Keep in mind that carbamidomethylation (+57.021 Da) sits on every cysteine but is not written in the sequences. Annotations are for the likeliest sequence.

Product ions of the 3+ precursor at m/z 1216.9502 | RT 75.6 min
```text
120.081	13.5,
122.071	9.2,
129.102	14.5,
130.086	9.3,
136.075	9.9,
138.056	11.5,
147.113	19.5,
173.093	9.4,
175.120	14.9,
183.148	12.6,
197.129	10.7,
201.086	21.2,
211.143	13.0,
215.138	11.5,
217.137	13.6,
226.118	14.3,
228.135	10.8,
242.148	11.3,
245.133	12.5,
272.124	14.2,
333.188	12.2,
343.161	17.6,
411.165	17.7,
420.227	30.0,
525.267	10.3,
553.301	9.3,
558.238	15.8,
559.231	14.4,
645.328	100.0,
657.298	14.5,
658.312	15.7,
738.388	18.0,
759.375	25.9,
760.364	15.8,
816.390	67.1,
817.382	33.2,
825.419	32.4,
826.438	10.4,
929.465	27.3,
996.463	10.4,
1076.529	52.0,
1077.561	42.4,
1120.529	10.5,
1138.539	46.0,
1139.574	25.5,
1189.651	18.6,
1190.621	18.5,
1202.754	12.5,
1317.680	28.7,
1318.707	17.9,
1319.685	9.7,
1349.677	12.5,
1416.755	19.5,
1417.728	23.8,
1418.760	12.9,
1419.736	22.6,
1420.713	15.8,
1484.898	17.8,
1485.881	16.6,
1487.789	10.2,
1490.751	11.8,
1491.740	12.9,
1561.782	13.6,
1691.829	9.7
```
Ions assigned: 120.081 (immonium F), 129.102 (y1-H2O), 130.086 (y1-NH3), 147.113 (y1), 183.148 (int PL-CO), 201.086 (int AE), 211.143 (int PL), 217.137 (a2), 226.118 (int PQ), 242.148 (int QI), 245.133 (b2), 333.188 (y2), 420.227 (y3), 645.328 (y5), 738.388 (b7), 759.375 (y6), 816.390 (y7), 825.419 (b8), 929.465 (y8), 1076.529 (y9), 1120.529 (b11-H2O), 1138.539 (b11), 1317.680 (y11), 1416.755 (y12), 1419.736 (b14), 1490.751 (b15), 1561.782 (b16)
Assignment: MLIGSHVSPTDPLAAAEAEGADVVQIFLGNPQSWK, 90%
Mods: none | Molecular formula: C163H254N42O51S | Calculated monoisotopic mass: 3647.8294 Da | Explained intensity: 54% | Bond coverage: 17 of 34 | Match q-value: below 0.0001 | Neutral mass: 3647.829 Da | Residues the ladder does not order: M1-L2, I3-V7, P9-D11, P12-A14, E17-V23, Q25-I26, P31-Q32

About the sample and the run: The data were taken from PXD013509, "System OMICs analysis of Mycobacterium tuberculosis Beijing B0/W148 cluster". The material is from Mycobacterium tuberculosis. Recorded for this sample: material: cells; medium: Middlebrook 7H9 with OADC; extract: whole-cell lysate, in-gel trypsin digest. Protease for the digest: trypsin. Run on Q Exactive.